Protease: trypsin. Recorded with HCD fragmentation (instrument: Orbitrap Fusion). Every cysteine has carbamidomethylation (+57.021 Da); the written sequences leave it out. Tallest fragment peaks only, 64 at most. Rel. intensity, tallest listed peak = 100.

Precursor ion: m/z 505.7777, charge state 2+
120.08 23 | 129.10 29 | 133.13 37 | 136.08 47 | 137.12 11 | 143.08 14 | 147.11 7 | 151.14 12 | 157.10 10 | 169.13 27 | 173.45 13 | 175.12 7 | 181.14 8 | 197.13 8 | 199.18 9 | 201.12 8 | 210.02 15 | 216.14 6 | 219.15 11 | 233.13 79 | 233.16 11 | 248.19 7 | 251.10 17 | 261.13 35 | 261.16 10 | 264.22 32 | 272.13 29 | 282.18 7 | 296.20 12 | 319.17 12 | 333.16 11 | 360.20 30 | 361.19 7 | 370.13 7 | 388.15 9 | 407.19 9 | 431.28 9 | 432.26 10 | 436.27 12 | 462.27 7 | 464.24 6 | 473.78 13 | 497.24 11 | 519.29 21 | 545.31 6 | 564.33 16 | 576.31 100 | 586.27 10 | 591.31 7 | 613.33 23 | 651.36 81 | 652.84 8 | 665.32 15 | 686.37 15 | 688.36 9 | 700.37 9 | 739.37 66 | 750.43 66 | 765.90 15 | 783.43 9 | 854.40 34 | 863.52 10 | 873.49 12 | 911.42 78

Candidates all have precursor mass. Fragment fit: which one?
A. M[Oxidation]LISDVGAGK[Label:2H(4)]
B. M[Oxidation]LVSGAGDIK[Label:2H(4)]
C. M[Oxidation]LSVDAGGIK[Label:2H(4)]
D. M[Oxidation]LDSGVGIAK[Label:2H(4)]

It is B, M[Oxidation]LVSGAGDIK[Label:2H(4)]. Matched b and y ions per candidate: 6 for A, 10 for B, 7 for C and 5 for D.

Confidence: high
Fragment ions: 151.14 = y1; 264.22 = y2; 436.27 = y4; 564.33 = y6; 651.36 = y7; 750.43 = y8; 863.52 = y9; 432.26 = y9++; 261.13 = b2; 360.20 = b3; 133.13 = y1-H2O; 197.13 = b2-CH4SO; 296.20 = b3-CH4SO; 233.13 = a2; 473.78 = parent-CH4SO++